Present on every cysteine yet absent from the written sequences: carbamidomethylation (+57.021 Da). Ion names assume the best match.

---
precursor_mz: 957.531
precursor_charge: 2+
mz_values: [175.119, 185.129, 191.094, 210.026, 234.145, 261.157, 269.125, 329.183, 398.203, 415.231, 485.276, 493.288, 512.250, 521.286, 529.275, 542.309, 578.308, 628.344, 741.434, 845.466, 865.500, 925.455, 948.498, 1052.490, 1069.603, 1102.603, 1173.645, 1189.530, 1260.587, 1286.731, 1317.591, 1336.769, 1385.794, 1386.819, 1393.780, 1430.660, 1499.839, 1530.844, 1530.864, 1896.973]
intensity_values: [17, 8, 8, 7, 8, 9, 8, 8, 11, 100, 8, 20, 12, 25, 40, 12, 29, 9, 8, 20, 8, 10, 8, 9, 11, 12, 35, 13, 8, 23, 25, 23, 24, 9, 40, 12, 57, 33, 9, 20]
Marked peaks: 185.13 = b2 | 261.16 = y2 | 269.13 = int. NPG | 329.18 = int. SGLA | 398.20 = y4-NH3 | 415.23 = y4 | 493.29 = a5 | 512.25 = y5-NH3 | 521.29 = b5 | 529.28 = y5 | 578.31 = b6 | 628.34 = y6 | 741.43 = y7 | 845.47 = b9 | 1069.60 = y11 | 1102.60 = b12 | 1173.65 = b13 | 1286.73 = b14 | 1336.77 = y14 | 1385.79 = b15 | 1393.78 = y15 | 1499.84 = b16 | 1530.84 = y16
Interpretation: LAAQHGPAVSGLALVNPGNK, very high, 99%
Modified residues: none
Chemical formula: C84H140N26O25
Monoisotopic mass: 1913.0483 Da
Backbone bonds with an ion: 11 of 19
Observed mass: 1913.047 Da

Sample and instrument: The sample is from Streptomyces rimosus subsp. rimosus. Enzyme: trypsin. Note that the instrument was Q Exactive HF. Note that fragments of known charge are reported as if singly charged.